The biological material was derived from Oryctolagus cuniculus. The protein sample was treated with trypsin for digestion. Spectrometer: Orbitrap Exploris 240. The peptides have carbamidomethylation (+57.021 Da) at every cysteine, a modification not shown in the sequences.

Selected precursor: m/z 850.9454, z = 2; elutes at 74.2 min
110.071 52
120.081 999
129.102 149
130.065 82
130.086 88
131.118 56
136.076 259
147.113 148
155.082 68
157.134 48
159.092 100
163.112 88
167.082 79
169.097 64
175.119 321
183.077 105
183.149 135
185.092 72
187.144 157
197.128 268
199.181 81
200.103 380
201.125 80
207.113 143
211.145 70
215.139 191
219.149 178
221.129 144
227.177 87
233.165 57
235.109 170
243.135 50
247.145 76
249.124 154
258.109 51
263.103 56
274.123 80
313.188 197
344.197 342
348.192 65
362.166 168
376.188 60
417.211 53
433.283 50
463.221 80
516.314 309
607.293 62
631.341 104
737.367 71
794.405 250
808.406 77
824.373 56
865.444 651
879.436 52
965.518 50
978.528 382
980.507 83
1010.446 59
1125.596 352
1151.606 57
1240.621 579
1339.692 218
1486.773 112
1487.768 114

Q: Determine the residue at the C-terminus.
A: That is arginine (R).

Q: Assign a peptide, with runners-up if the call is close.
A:
- ITFVDFIAYDVIER (0.99)

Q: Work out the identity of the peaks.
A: [(120.081, "imm(F)"), (865.444, "y7"), (1240.621, "y10"), (978.528, "y8"), (1125.596, "y9"), (344.197, "b3-H2O"), (175.119, "y1"), (516.314, "y4"), (197.128, "b2-H2O"), (136.076, "imm(Y)"), (794.405, "y6"), (1339.692, "y11"), (215.139, "b2"), (219.149, "internal-FV-CO"), (235.109, "internal-AY"), (187.144, "a2"), (249.124, "internal-TF"), (221.129, "internal-TF-CO"), (207.113, "internal-AY-CO"), (631.341, "y5"), (463.221, "internal-TFVD"), (247.145, "internal-FV"), (348.192, "internal-TFV"), (376.188, "internal-DFI"), (263.103, "internal-DF"), (243.135, "internal-IE")]

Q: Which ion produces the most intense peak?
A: The peak at m/z 120.081 is assigned to imm(F), which represents the immonium ion of phenylalanine.